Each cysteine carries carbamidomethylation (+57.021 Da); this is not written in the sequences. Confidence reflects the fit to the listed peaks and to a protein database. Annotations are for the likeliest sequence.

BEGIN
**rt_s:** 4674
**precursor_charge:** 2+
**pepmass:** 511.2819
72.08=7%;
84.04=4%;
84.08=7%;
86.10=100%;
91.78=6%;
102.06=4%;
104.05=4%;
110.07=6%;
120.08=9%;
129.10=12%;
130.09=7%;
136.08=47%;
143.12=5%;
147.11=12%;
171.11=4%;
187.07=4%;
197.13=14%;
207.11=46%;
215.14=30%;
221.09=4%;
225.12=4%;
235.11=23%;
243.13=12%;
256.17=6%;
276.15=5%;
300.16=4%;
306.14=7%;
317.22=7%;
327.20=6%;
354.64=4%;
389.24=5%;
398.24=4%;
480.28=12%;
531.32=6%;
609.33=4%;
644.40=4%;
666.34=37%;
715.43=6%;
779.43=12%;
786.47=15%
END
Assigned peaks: 147.11 = y1+ +K, 317.22 = y3+ +GL, 480.28 = y4+ +Y, 609.33 = y5+ +E, 666.34 = y6+ +G, 779.43 = y7+ +L, 243.13 = b2+ +EL, 129.10 = y1-H2O+, 130.09 = y1-NH3+, 225.12 = b2-H2O+, 102.06 = a1+, 215.14 = a2+, 143.12 = int LG-CO, 171.11 = int LG, 187.07 = int GE, 221.09 = int YG, 300.16 = int LGE, 84.04 = E-H2O immonium, 84.08 = K-NH3 immonium, 86.10 = L/I immonium, 136.08 = Y immonium
Interpretation: ELLGEYGLK
Estimated probability: 99%
Molecular formula: C47H76N10O15
Monoisotopic mass: 1020.5492 Da
Error: +0.1 ppm
Matched intensity: 65%
Protein match: Ubiquitin-like protein ISG15 (Isg15, Q64339)
Location: 133-141
Measured neutral mass: 1020.549 Da
Residues the ladder does not order: E1-L2, G7-L8

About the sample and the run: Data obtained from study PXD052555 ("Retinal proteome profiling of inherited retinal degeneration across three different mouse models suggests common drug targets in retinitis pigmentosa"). Species sampled: Mus musculus. Experimental condition: material: retina; genotype: Pde6b rd10 homozygous; health: retinitis pigmentosa model; time: postnatal day 38; setting: dark rearing to postnatal day 28, then cyclic light rearing for 9 days; sex: male. enzyme=trypsin. Acquisition details: instrument Q Exactive, fragmentation HCD.